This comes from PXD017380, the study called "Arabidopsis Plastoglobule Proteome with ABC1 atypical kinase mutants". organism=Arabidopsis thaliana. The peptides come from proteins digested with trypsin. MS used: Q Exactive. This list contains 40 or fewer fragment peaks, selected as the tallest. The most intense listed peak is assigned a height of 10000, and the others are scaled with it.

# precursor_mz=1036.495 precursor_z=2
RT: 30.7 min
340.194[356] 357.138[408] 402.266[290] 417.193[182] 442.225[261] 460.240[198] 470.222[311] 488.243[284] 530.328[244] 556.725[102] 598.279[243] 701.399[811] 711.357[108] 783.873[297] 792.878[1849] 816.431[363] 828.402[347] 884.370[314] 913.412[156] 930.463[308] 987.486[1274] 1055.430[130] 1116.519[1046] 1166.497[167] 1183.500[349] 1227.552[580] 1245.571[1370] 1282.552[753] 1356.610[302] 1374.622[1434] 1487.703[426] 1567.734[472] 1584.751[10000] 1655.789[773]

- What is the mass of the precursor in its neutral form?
  Applying (m/z − 1.00728) × 2 yields 2070.975 Da.

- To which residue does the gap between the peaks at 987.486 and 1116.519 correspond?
  The match is glutamate (E): gap 129.033, residue mass 129.043.

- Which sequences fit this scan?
  LSESAPLEEEGNDGNGAVVGK, probability 0.99

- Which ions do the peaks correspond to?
  402.266,y4
530.328,y6
701.399,y8
816.431,y9
930.463,y10
987.486,y11
1116.519,y12
1245.571,y13
1374.622,y14
1487.703,y15
1584.751,y16
792.878,y16++
1655.789,y17
828.402,y17++
417.193,b4
488.243,b5
1227.552,y13-H2O
1356.610,y14-H2O
1567.734,y16-NH3
783.873,y16-H2O++
470.222,b5-H2O
460.240,a5